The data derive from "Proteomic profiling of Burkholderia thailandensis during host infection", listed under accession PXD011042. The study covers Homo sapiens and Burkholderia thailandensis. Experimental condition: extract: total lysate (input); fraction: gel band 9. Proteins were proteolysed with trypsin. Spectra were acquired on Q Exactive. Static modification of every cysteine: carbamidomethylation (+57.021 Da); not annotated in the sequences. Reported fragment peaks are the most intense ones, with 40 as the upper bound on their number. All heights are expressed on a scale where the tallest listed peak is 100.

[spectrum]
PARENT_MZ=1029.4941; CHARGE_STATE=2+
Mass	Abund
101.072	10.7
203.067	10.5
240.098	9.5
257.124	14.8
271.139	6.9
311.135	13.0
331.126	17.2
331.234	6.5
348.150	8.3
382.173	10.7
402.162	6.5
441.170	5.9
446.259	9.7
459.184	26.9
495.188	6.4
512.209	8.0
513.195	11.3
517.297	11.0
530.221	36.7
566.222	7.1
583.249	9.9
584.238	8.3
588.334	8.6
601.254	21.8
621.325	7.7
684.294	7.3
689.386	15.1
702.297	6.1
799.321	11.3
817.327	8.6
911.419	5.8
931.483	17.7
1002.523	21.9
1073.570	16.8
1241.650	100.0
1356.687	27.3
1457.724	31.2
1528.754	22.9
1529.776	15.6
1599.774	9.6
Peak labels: 1241.650 [y13], 530.221 [b5], 1457.724 [y15], 1356.687 [y14], 459.184 [b4], 1528.754 [y16], 1002.523 [y10], 601.254 [b6], 931.483 [y9], 331.126 [b3], 1073.570 [y11], 689.386 [y7], 257.124 [int. QQ], 799.321 [b8-H2O], 513.195 [b5-NH3], 517.297 [y5], 101.072 [imm Q], 203.067 [b2], 583.249 [b6-H2O], 446.259 [y4], 1599.774 [y17], 588.334 [y6], 817.327 [b8], 584.238 [b6-NH3], 512.209 [b5-H2O], 621.325 [y13²⁺], 684.294 [b7-H2O], 271.139 [int. QAA], 331.234 [y3], 702.297 [b7], 441.170 [b4-H2O]
Matches:
  SDQQAATDPAAANQTAADAIK	0.99
Calculated monoisotopic mass: 2056.9661 Da; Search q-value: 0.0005; Taxon: Burkholderia thailandensis; Observed mass: 2056.974 Da; Residues the ladder does not order: S1-D2, P9-A10, N13-Q14, A19-K21